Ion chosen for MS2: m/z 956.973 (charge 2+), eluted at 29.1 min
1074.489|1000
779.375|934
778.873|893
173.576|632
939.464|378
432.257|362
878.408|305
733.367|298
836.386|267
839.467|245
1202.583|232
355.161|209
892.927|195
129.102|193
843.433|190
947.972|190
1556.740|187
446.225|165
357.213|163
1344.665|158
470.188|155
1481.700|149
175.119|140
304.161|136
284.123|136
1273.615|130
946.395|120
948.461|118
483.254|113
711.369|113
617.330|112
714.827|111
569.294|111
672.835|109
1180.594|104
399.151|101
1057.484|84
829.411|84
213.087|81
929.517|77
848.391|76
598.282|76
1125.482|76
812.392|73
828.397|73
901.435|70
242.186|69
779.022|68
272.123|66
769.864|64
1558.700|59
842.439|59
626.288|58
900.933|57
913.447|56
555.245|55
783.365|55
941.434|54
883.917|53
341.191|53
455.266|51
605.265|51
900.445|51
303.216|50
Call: no reliable match
Observed mass: 1911.931 Da

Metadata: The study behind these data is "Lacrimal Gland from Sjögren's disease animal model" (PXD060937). Sample from Mus musculus. Enzyme used for proteolysis: trypsin. Fragmentation by HCD; spectra measured on Orbitrap Fusion ETD.